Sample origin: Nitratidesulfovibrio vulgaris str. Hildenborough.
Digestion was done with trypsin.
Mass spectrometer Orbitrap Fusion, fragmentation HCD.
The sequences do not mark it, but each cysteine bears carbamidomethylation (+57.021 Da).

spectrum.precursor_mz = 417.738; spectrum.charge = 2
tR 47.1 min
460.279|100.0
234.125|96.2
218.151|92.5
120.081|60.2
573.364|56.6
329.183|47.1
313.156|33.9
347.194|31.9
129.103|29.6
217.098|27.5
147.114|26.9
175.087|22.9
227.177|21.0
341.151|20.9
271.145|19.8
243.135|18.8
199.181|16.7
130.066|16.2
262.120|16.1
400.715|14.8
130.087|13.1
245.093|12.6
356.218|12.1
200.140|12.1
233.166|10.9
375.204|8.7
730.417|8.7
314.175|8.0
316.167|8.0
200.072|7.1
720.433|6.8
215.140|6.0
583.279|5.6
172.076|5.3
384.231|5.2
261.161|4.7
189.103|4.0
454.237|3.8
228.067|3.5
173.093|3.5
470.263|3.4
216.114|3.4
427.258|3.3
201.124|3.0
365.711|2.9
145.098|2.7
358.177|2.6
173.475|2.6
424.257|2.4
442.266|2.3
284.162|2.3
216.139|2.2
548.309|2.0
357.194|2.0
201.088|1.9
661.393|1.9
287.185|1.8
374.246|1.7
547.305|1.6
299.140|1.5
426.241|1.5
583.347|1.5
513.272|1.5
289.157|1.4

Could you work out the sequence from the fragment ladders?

Precursor at m/z 417.738 and 2+, hence neutral mass 833.461 Da.

y series, reading in from the C-terminus, initial value water plus a proton (19.018):
y1 147.114: +128.096 = K
y2 218.151: +71.037 = A
y3 347.194: +129.043 = E
y4 460.279: +113.085 = L/I
y5 573.364: +113.085 = L/I
y6 720.433: +147.069 = F
Difference between MH+ and the last y ion: 114.04 = N

b ions in order from the N-terminus, measured from a proton (1.007):
b2 262.120: +261.113 = maybe F + N; order not shown
b3 375.204: +113.084 = L/I

Matched peptide: NFILEAK. Calculated mass: 833.465 Da. Telling L from I takes more than these masses.

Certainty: confident
Assigned peaks:
460.279 → y4
234.125 → a2
218.151 → y2
120.081 → immonium F
573.364 → y5
329.183 → y3-H2O
347.194 → y3
129.103 → y1-H2O
147.114 → y1
227.177 → IL internal
243.135 → LE internal
199.181 → IL-CO internal
262.120 → b2
130.087 → y1-NH3
245.093 → b2-NH3
356.218 → ILE internal
200.140 → y2-H2O
233.166 → FI-CO internal
375.204 → b3
314.175 → LEA internal
720.433 → y6
215.140 → LE-CO internal
261.161 → FI internal
173.093 → EA-CO internal
427.258 → ILEA internal
201.124 → y2-NH3
358.177 → b3-NH3
442.266 → y4-H2O
357.194 → b3-H2O
201.088 → EA internal
287.185 → y5++
374.246 → FIL internal